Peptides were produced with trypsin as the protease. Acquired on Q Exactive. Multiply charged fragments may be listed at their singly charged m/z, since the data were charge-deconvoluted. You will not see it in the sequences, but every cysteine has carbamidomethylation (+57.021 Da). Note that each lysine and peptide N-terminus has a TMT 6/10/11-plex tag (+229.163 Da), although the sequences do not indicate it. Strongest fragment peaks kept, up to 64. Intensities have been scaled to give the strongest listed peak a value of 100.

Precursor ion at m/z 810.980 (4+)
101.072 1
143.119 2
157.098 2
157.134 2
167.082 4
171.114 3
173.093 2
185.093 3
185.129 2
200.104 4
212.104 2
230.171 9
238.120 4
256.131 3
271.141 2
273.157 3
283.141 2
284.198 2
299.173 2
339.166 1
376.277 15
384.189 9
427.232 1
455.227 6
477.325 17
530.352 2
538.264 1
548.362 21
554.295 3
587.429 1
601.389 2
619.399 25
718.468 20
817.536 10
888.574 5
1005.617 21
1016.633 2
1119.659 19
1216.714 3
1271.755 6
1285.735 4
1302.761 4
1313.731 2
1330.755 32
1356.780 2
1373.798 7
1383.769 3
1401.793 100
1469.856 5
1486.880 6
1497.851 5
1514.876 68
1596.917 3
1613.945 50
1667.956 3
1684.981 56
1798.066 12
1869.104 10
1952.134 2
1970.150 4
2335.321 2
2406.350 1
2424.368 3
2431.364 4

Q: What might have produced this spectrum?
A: KFVGDNPNAIVAIATPSAQAVVAATK
Estimated confidence: 99%

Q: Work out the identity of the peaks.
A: 376.28 (y1 +K); 477.33 (y2 +T); 548.36 (y3 +A); 619.40 (y4 +A); 718.47 (y5 +V); 817.54 (y6 +V); 888.57 (y7 +A); 1016.63 (y8 +Q); 1271.76 (y11 +PSA); 587.43 (b1 +K); 1005.62 (b5); 1119.66 (b6 +N); 1216.71 (b7 +P); 1330.76 (b8 +N); 1401.79 (b9 +A); 1514.88 (b10 +I); 1613.95 (b11 +V); 1684.98 (b12 +A); 1798.07 (b13 +I); 1869.10 (b14 +A); 1970.15 (b15 +T); 2424.37 (b20); 530.35 (y3-H2O); 601.39 (y4-H2O); 1313.73 (b8-NH3); 1383.77 (b9-H2O); 1497.85 (b10-NH3); 1596.92 (b11-NH3); 1667.96 (b12-NH3); 1952.13 (b15-H2O); 2335.32 (b19-H2O); 2406.35 (b20-H2O); 1302.76 (b22-H2O++); 1373.80 (b24-H2O++); 1486.88 (a10); 143.12 (int. VA-CO); 157.10 (int. VG); 157.13 (int. AI-CO); 167.08 (int. PS-H2O); 171.11 (int. VA); 173.09 (int. AT); 185.09 (int. PS); 185.13 (int. AI); 200.10 (int. AQ); 212.10 (int. NP); 238.12 (int. PSA-H2O); 256.13 (int. PSA); 271.14 (int. AQA); 283.14 (int. PNA); 284.20 (int. AIV); 299.17 (int. NAI); 384.19 (int. PSAQ); 455.23 (int. PSAQA); 554.30 (int. PSAQAV); 101.07 (immonium Q); 230.17 (cleaved tag)

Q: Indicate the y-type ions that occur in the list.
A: y1, y2, y3, y4, y5, y6, y7, y8 and y11.

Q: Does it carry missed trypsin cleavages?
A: Yes, 1; the enzyme did not cut after K1.

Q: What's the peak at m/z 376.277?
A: m/z 376.277 corresponds to y1, i.e. the last residue (K), charge 1+.